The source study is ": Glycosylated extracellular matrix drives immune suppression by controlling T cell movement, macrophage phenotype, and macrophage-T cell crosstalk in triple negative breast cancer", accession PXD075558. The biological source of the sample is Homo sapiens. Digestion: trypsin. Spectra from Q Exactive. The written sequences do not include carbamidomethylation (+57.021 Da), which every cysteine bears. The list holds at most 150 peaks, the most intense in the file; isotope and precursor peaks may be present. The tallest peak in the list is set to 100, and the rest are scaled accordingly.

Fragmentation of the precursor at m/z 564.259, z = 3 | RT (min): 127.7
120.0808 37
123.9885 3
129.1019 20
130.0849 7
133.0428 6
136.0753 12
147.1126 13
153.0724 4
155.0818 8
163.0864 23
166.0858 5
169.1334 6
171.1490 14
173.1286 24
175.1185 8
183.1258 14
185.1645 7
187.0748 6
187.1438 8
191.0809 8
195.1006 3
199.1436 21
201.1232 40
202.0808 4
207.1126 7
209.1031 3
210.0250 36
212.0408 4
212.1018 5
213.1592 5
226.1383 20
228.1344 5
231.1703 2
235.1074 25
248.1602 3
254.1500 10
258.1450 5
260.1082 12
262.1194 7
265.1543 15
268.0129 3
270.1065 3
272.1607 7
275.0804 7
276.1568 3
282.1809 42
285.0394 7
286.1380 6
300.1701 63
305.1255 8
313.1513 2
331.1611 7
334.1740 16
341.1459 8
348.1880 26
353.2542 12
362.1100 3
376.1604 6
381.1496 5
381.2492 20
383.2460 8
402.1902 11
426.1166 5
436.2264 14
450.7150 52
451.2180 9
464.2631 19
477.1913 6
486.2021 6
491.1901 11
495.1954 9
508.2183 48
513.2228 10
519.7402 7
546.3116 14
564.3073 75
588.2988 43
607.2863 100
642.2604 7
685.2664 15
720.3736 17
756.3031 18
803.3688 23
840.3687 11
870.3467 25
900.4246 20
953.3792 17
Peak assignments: y_1 = 147.11 | y_3 = 348.19 | y_4 = 508.22 | y_5 = 607.29 | y_6 = 720.37 | b_1 = 191.08 | b_2 = 305.13 | b_3 = 376.16 | b_4 = 513.22 | b_6 = 685.27 | b_7 = 756.30 | b_8 = 870.35 | b_9(2+) = 486.20 | y_1-H2O = 129.10 | y_1-NH3 = 130.08 | y_3-NH3 = 331.16 | y_3-NH3(2+) = 166.09 | y_4-NH3 = 491.19 | b_9-H2O = 953.38 | b_9-H2O(2+) = 477.19 | a_1 = 163.09 | internal CNS = 362.11 | internal AHGD = 381.15 | F immonium = 120.08 | C(cam) immonium = 133.04
Candidate: [Carbamyl]-FNAHGDANTIVCNSK
ID confidence: 85%
Mods: carbamylation on the N-terminus; Chemical formula: C69H107N23O25S; Theoretical neutral mass: 1689.7529 Da; Explained intensity: 34%; Bond coverage: 12 of 14; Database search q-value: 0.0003; From protein: Galectin-1 (LGALS1, P09382); Organism: Homo sapiens; Neutral mass: 1689.755 Da; Stretches of unproven order: G5-D6, N13-S14